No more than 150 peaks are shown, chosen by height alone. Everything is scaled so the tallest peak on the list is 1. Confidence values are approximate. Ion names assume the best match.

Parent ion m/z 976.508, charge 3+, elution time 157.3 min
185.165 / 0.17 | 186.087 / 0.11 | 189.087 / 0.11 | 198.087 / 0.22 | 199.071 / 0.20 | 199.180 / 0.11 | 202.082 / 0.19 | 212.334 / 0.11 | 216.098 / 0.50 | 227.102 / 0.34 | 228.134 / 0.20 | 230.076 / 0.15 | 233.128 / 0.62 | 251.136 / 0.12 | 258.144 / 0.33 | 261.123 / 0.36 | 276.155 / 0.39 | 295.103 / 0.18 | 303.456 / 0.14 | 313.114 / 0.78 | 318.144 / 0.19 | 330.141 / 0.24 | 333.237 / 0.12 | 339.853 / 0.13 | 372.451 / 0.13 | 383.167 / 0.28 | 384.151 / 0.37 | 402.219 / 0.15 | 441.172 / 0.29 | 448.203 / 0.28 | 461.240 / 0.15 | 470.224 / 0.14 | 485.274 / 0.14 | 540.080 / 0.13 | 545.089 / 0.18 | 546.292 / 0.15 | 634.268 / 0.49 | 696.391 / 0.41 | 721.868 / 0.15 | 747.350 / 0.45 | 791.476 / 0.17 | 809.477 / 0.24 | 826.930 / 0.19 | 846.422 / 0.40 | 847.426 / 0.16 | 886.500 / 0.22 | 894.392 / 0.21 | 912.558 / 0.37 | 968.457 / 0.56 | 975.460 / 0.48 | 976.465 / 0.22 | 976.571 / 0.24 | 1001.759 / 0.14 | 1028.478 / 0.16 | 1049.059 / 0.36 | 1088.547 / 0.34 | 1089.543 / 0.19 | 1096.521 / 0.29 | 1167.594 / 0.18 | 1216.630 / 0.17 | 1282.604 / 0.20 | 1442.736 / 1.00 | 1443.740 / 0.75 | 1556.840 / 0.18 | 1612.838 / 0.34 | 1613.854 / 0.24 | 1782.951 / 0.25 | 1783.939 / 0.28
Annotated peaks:
- y2 +EK, 276.155
- y4 +GD, 448.203
- y6 +GE, 634.268
- y7 +L, 747.350
- y8 +V, 846.422
- y10 +LE, 1088.547
- y11 +K, 1216.630
- y13 +PE, 1442.736
- y13++, 721.868
- y15 +GL, 1612.838
- y17 +GL, 1782.951
- y21++, 1049.059
- b2 +QS, 216.098
- b3 +N, 330.141
- y2-H2O, 258.144
- b2-H2O, 198.087
- b2-NH3, 199.071
- b3-NH3, 313.114
- b4-H2O, 383.167
- b4-NH3, 384.151
- b5-NH3, 441.172
- b11-H2O, 1028.478
- internal NA, 186.087
- internal SN, 202.082
- internal PE, 227.102
- internal GAV, 228.134
- internal PY-CO, 233.128
- internal PY, 261.123
- internal GPY, 318.144
- internal PYIS, 461.240
- internal PEKLEV, 696.391
- y8 M+1, 847.426
- y10 M+1, 1089.543
- y13 M+1, 1443.740
- y15 M+1, 1613.854
First choice: QSNAGPYISGAVGLGLPEKLEVLGEGDEK
Confidence: fairly confident, 90%
Modified residues: none | Formula: C128H207N33O45 | Bonds covered: 13 of 28 | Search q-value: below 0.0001 | Organism: Chlorobaculum tepidum | Measured neutral mass: 2926.502 Da

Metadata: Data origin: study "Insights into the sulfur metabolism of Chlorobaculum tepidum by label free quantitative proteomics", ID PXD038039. Species of origin: Chlorobaculum tepidum TLS. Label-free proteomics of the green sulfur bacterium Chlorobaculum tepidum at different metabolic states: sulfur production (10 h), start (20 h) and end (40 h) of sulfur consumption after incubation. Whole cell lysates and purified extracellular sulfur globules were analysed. The sample: material: whole cell lysate; time: 20 hours post incubation. enzyme=trypsin. Fragmentation used: HCD.